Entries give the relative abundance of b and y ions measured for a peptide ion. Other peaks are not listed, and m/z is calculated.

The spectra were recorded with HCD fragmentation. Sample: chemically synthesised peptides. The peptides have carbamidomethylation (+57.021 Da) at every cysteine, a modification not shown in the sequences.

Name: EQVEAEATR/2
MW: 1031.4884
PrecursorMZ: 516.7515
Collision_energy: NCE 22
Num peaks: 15
175.119 7 y1
258.108 35 b2
276.167 15 y2
338.667 2 y6++
347.204 41 y3
357.177 11 b3
388.201 35 y7++
452.230 4 y8++
476.246 50 y4
486.219 3 b4
547.283 87 y5
557.257 2 b5
676.326 100 y6
686.299 1 b6
775.394 66 y7

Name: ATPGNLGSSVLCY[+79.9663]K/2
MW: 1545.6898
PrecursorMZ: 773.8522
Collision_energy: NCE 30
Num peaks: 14
147.113 6 y1
173.092 5 b2
390.142 14 y2
550.173 16 y3
663.257 20 y4
687.810 100 y12++
738.334 2 y13++
849.358 10 y6
936.390 8 y7
993.411 44 y8
1106.495 11 y9
1220.538 7 y10
1277.560 8 y11
1374.612 8 y12

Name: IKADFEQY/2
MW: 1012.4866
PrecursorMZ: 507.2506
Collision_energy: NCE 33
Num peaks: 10
182.081 100 y1
242.186 13 b2
310.140 8 y2
313.223 3 b3
352.684 7 b6++
428.250 17 b4
575.319 16 b5
704.361 27 b6
832.420 19 b7
900.410 10 y7

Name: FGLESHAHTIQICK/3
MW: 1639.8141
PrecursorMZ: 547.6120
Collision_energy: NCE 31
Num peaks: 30
147.113 11 y1
205.097 32 b2
307.143 45 y2
318.181 5 b3
420.228 17 y3
440.209 3 b8++
447.224 2 b4
450.242 4 y7++
485.761 3 y8++
490.733 6 b9++
534.256 2 b5
547.275 3 b10++
548.286 24 y4
554.290 14 y9++
597.806 37 y10++
611.304 9 b11++
661.370 10 y5
662.327 37 y11++
667.846 2 b12++
671.315 1 b6
718.869 35 y12++
742.352 3 b7
747.380 100 y13++
762.418 14 y6
879.411 1 b8
899.477 17 y7
970.514 14 y8
1093.542 2 b10
1107.573 2 y9
1194.605 2 y10

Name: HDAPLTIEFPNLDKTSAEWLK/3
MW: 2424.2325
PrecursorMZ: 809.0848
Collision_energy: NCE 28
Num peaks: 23
147.113 30 y1
253.093 100 b2
260.197 30 y2
324.130 50 b3
439.224 20 b8++
446.276 20 y3
481.769 10 y8++
534.267 10 b5
635.315 40 b6
701.372 70 y12++
748.399 30 b7
774.906 30 y13++
834.436 30 y7
846.933 30 b15++
877.441 70 b8
1024.510 60 b9
1051.562 50 y18++
1077.557 30 y9
1087.081 40 y19++
1144.594 20 y20++
1304.684 10 y11
1401.737 60 y12
1548.806 20 y13

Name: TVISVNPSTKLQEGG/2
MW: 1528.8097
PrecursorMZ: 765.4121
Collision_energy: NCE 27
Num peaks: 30
133.061 6 y2
201.123 98 b2
262.103 12 y3
314.207 29 b3
390.162 8 y4
401.239 23 b4
458.740 7 y9++
500.308 8 b5
503.246 3 y5
514.293 3 b10++
515.762 5 y10++
565.296 1 y11++
570.835 3 b11++
608.812 2 y12++
614.351 12 b6
631.341 10 y6
634.864 4 b12++
665.354 10 y13++
699.385 5 b13++
727.896 1 b14++
732.389 7 y7
819.421 8 y8
916.473 100 y9
1027.578 3 b10
1030.516 61 y10
1129.585 12 y11
1140.662 13 b11
1216.617 28 y12
1268.721 15 b12
1329.701 9 y13

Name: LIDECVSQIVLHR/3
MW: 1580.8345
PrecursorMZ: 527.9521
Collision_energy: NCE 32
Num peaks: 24
175.119 39 y1
227.175 35 b2
262.669 5 y4++
312.178 49 y2
319.211 2 y5++
342.202 9 b3
383.240 2 y6++
425.262 79 y3
426.756 10 y7++
471.245 3 b4
476.290 6 y8++
524.330 87 y4
556.306 33 y9++
620.827 16 y10++
631.276 5 b5
637.414 53 y5
678.340 76 y11++
730.344 3 b6
734.882 17 y12++
765.473 27 y6
852.505 100 y7
945.435 3 b8
951.573 25 y8
1111.604 10 y9

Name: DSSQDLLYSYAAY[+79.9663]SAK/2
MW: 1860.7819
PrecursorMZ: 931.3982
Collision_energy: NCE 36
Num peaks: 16
147.113 33 y1
203.066 30 b2
218.150 8 y2
305.182 39 y3
418.157 26 b4
533.184 33 b5
548.212 100 y4
619.249 84 y5
646.268 13 b6
690.286 65 y6
759.352 8 b7
853.349 49 y7
940.381 98 y8
1103.444 96 y9
1216.529 44 y10
1329.613 9 y11

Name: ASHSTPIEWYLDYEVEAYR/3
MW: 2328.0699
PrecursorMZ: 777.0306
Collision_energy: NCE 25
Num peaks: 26
175.119 14 y1
338.182 12 y2
409.219 20 y3
465.222 5 y7++
484.215 6 b5
505.241 38 b9++
538.262 33 y4
579.277 5 y9++
586.772 25 b10++
637.330 48 y5
643.314 15 b11++
694.352 14 b7
700.828 13 b12++
753.849 5 y11++
766.373 48 y6
782.359 5 b13++
823.394 49 b8
846.881 12 b14++
896.415 4 b15++
929.436 47 y7
1009.474 54 b9
1044.463 100 y8
1157.547 61 y9
1172.537 36 b10
1320.611 17 y10
1400.648 13 b12

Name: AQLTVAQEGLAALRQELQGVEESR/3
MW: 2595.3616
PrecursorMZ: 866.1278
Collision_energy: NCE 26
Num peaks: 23
200.103 43 b2
262.151 2 y2
313.187 14 b3
414.235 8 b4
513.303 5 b5
584.340 3 b6
665.839 4 y11++
676.326 3 y6
712.399 2 b7
722.381 4 y12++
757.900 7 y13++
793.418 8 y14++
804.385 2 y7
841.441 2 b8
849.960 3 y15++
878.471 24 y16++
917.469 2 y8
942.992 17 y17++
1007.022 37 y18++
1042.540 100 y19++
1092.074 43 y20++
1142.598 65 y21++
1199.140 56 y22++

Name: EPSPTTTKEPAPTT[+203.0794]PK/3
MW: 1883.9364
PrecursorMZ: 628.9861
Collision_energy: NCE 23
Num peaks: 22
227.103 4 b2
244.166 7 y2
314.135 1 b3
373.700 61 y5++
421.716 3 b8++
457.745 52 y7++
486.238 2 b9++
522.266 1 y8++
548.293 3 y3
570.283 5 b11++
586.314 8 y9++
636.838 7 y10++
649.340 2 y4
687.362 6 y11++
737.885 5 y12++
746.393 100 y5
786.412 17 y13++
817.430 7 y6
829.928 17 y14++
842.425 34 b8
914.483 29 y7
971.468 2 b9

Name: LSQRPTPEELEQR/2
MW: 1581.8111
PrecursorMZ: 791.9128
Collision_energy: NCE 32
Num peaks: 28
175.119 43 y1
201.123 5 b2
303.178 100 y2
329.182 7 b3
432.220 6 y3
450.725 5 y7++
455.243 2 b8++
485.283 50 b4
519.764 7 b9++
545.304 29 y4
549.775 3 y9++
576.306 3 b10++
627.826 4 y10++
640.828 3 b11++
674.347 23 y5
683.383 17 b6
691.855 7 y11++
704.857 2 b12++
735.371 3 y12++
803.389 2 y6
900.442 26 y7
909.479 31 b8
1001.490 4 y8
1038.521 44 b9
1098.543 92 y9
1151.605 13 b10
1280.648 61 b11
1408.707 12 b12

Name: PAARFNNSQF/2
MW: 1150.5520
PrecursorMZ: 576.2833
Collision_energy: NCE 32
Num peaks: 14
166.086 94 y1
169.097 17 b2
294.145 22 y2
329.177 9 b6++
386.198 28 b7++
396.235 29 b4
429.714 48 b8++
493.744 10 b9++
543.304 13 b5
657.347 55 b6
771.390 100 b7
858.422 98 b8
983.469 24 y8
986.480 55 b9

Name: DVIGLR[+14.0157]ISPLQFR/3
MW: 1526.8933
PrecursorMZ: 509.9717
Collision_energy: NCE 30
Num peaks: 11
175.119 1 y1
215.103 10 b2
330.695 1 y5++
450.246 2 y3
563.330 1 y4
572.353 3 y9++
600.864 53 y10++
657.406 100 y11++
660.383 6 y5
747.415 2 y6
860.499 2 y7